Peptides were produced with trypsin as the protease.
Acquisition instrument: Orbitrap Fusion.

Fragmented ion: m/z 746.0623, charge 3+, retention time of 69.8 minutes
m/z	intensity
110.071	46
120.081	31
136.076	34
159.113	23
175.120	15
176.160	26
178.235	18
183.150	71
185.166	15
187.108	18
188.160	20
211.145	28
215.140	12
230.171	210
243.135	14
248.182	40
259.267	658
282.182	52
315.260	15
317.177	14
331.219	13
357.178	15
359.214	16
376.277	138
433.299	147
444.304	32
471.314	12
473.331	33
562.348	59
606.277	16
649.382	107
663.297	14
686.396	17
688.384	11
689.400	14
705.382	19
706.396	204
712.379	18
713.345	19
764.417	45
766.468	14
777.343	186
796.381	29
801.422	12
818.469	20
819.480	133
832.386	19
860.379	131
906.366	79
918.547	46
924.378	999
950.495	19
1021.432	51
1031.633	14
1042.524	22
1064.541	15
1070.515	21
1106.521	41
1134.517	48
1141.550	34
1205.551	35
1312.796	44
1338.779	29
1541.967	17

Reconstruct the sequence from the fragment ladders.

The neutral mass calculated from the precursor m/z 746.0623 and charge 3+ is 2235.165 Da.

The y-ion series, read from the C-terminus, with a start of 19.018 (water plus a proton):
y1 376.277: +357.259 = K(+229.16)
y2 433.299: +57.022 = G
y ion 706.396: +273.097 = a gap, perhaps C(+57.02) + L/I, or S + W
y ion 819.480: +113.084 = L/I
y ion 918.547: +99.067 = V
y ion 1031.633: +113.086 = L/I
Delta mass, final y ion to intact peptide (MH+): 1204.54 = an unassigned stretch

b series, N-terminal residue first, counted from a proton (1.007):
b ion 606.277: +605.270 = an unassigned stretch
b ion 663.297: +57.020 = G
b ion 777.343: +114.046 = N
b ion 924.378: +147.035 = M(+15.99)
b ion 1021.432: +97.054 = P
b ion 1134.517: +113.085 = L/I
b ion 1205.551: +71.034 = A

What the steps support is {605.270}GNM[Oxidation]PLALVL{273.097}GK[TMT6plex]; they leave the rest open. Any L could be I.

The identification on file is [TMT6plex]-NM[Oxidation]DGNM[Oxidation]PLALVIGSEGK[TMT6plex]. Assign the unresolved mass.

605.270 Da is [TMT6plex]-NM[Oxidation]D, whose residues add up to 605.268.
273.097 Da is GSE, whose residues add up to 273.096.
Total: 2235.164 Da calculated, 2235.165 Da from the precursor.

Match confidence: 0.99
Fragment annotation: internal PL-28 183.150, internal PL 211.145, cleaved tag 230.171, internal PLA 282.182, y1 376.277, y2 433.299, b3 606.277, b4 663.297, y5-18 688.384, y5 706.396, b5-64 713.345, b5 777.343, y6 819.480, b6-64 860.379, b6-18 906.366, y7 918.547, b6 924.378, b7 1021.432, y8 1031.633, b8-64 1070.515, a8 1106.521, b8 1134.517, b9-64 1141.550, b9 1205.551